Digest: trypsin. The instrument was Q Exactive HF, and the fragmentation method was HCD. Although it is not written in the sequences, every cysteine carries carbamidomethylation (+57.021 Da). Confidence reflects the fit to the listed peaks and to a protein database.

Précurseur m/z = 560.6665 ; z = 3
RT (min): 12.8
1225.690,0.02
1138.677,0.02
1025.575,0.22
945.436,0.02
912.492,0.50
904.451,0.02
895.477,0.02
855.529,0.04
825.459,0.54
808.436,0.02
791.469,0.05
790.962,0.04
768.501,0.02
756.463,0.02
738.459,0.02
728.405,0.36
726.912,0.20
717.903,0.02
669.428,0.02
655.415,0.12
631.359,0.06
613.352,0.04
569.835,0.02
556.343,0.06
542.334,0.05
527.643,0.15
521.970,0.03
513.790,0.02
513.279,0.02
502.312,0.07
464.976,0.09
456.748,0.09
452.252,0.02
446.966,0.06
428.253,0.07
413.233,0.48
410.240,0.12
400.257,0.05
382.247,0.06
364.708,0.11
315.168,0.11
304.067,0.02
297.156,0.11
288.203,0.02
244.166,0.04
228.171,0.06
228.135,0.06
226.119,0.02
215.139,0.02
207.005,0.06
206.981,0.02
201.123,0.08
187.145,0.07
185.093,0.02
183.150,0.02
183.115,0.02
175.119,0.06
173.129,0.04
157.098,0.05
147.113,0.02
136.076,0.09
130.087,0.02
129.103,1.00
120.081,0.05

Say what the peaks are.
y1 +R 175.119, y4 +KQA 502.312, y5 +E 631.359, y6 +P 728.405, y6++ 364.708, y7 +P 825.459, y7++ 413.233, y8 +S 912.492, y8++ 456.748, y9 +I 1025.575, y10 +I 1138.677, y10++ 569.835, y11 +S 1225.690, y11++ 613.352, y14++ +GGL 726.912, y15++ +K 790.962, y15+++ 527.643, b2 +VK 228.171, b6 542.334, b7 +I 655.415, b8 +I 768.501, b9 +S 855.529, y7-NH3 808.436, y8-NH3 895.477, y14-H2O++ 717.903, int. SP-CO 157.098, int. LS-CO 173.129, int. LS-H2O 183.115, int. SP 185.093, int. LS 201.123, int. GGL 228.135, int. GGLS 315.168, int. PPEK 452.252, y15++ isotope 791.469

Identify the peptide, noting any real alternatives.
1) VKGGLSIISPPEKQAR (prob. 0.99)